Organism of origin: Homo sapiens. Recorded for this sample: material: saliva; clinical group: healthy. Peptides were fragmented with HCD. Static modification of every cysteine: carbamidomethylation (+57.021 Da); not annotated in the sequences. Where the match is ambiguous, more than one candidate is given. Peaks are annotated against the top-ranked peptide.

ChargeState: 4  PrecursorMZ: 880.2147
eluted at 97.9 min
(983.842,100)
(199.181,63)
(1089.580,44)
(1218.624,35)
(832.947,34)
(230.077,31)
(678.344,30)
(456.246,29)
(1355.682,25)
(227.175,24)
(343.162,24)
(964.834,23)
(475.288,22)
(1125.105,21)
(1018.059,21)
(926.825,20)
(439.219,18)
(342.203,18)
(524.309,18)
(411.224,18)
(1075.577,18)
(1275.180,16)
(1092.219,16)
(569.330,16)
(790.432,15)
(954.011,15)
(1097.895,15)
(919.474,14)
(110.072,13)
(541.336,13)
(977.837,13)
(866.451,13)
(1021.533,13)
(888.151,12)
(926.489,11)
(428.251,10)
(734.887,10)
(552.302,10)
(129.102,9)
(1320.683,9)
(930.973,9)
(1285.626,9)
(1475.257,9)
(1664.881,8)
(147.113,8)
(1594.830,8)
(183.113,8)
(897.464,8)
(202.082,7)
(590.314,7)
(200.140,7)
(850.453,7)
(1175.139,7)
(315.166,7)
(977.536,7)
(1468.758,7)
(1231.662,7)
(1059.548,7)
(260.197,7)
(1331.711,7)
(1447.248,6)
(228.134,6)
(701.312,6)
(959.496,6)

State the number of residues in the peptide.
The peptide has 32 residues.

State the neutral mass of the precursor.
That works out to 3516.830 Da: (m/z − 1.00728) × 4.

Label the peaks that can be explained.
ion	m/z
y27+++	983.842
a2	199.181
y10	1089.580
y11	1218.624
y15++	832.947
int DN	230.077
y12++	678.344
b4	456.246
y12	1355.682
b2	227.175
int LDN	343.162
y26+++	964.834
y4	475.288
y20++	1125.105
y18++	1018.059
y25+++ isotope	926.825
b4-NH3	439.219
b3	342.203
y19++	1075.577
y23++	1275.180
b5	569.330
y7	790.432
y17++	954.011
y30+++	1097.895
y8	919.474
immonium H	110.072
a5	541.336
y28+++	1021.533
y24+++	888.151
y25+++	926.489
a4	428.251
y13++	734.887
b5-NH3	552.302
y1-H2O	129.102
y27++	1475.257
y15	1664.881
y1	147.113
y16++	897.464
int SN	202.082
y5	590.314
int NL-CO	200.140
y23+++	850.453
int LSN	315.166
y13	1468.758
y22++	1231.662
y29+++	1059.548
y2	260.197
y24++	1331.711
int NL	228.134

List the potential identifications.
1. LLDNLGN(deam)DLSNVVDKLEPVLHEGLETVDNTLK, probability 98%

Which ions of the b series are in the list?
b2, b3, b4 and b5.

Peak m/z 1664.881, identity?
The signal at m/z 1664.881 is annotated y15: the last 15 residues (PVLHEGLETVDNTLK), charge 1+.

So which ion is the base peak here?
The signal at m/z 983.842 corresponds to y27+++, namely the last 27 residues (GNDLSNVVDKLEPVLHEGLETVDNTLK), charge 3+.

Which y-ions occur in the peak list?
y1, y2, y4, y5, y7, y8, y10, y11, y12, y13, y15, y16, y17, y18, y19, y20, y22, y23, y24, y25, y26, y27, y28, y29 and y30.